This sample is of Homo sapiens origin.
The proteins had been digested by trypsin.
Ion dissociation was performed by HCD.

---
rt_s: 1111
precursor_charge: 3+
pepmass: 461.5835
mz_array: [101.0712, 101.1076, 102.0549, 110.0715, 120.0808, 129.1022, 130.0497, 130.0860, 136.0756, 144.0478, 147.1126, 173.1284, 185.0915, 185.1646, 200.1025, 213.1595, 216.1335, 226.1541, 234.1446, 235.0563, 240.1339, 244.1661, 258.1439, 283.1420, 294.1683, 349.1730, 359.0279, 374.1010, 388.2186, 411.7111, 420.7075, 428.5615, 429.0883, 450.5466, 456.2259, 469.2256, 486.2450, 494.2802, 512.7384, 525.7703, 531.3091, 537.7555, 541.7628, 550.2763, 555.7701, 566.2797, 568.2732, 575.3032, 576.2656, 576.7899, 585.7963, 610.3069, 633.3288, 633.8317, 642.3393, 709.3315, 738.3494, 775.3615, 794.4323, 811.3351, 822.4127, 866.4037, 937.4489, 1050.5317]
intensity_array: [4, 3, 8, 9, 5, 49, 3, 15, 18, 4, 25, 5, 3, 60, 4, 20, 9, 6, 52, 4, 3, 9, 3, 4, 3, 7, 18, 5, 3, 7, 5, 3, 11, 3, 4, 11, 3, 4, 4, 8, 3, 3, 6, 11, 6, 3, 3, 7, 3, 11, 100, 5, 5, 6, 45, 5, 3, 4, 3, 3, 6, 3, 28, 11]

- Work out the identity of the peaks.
  101.0712 -> imm(Q); 101.1076 -> imm(K); 102.0549 -> imm(E); 110.0715 -> imm(H); 129.1022 -> y1-18; 130.0860 -> y1-17; 147.1126 -> y1; 185.1646 -> a2; 200.1025 -> int AQ; 213.1595 -> b2; 216.1335 -> y2-18; 234.1446 -> y2; 294.1683 -> int RH; 349.1730 -> y3; 428.5615 -> y11^3; 486.2450 -> y8^2; 541.7628 -> y9-17^2; 550.2763 -> y9^2; 575.3032 -> b10^2; 576.7899 -> y10-18^2; 585.7963 -> y10^2; 610.3069 -> b11-17^2; 633.3288 -> y11-18^2; 633.8317 -> y11-18^2 13C; 642.3393 -> y11^2

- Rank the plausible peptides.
  VLAQSRHELDSK
Reliability: 99%
Close rivals: none close